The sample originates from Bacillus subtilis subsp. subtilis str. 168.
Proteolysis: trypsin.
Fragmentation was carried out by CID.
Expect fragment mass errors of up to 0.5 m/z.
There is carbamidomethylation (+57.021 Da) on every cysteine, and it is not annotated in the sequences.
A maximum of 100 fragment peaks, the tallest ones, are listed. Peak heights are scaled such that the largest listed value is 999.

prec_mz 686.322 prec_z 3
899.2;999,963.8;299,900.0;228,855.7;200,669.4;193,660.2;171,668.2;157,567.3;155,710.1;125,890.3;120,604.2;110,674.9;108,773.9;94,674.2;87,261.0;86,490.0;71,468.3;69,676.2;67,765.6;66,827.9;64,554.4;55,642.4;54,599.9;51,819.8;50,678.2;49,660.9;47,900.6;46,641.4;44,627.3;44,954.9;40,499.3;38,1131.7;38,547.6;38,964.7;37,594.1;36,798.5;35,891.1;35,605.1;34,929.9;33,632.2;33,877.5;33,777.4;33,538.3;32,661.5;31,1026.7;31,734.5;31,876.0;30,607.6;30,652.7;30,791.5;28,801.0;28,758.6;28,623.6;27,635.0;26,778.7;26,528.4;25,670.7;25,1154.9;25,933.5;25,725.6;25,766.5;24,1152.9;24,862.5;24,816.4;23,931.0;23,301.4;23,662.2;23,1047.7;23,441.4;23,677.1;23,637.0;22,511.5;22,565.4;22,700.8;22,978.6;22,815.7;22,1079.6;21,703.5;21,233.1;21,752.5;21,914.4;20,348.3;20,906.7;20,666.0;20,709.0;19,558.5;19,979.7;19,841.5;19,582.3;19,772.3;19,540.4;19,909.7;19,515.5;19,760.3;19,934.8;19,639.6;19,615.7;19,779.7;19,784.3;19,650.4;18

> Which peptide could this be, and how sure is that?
{"MESYQVLLDHYYPKDR": "confident, 99%"}

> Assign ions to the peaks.
233.1: a2
261.0: b2
348.3: b3
604.2: y9²⁺
660.2: y10²⁺ or y5-H2O
678.2: y5
710.1: y11²⁺
773.9: y12²⁺
855.7: y13²⁺
890.3: y14-H2O²⁺ or y14-NH3²⁺
899.2: y14²⁺
963.8: y15²⁺
1079.6: b9

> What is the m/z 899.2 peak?
You are looking at y14²⁺ at m/z 899.2, which corresponds to the last 14 residues (SYQVLLDHYYPKDR), charge 2+.

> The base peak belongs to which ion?
m/z 899.2 is y14²⁺: the last 14 residues (SYQVLLDHYYPKDR), charge 2+.

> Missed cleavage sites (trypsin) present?
1, C-terminal to K14.

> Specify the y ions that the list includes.
y5, y9, y11, y12, y13, y14 and y15.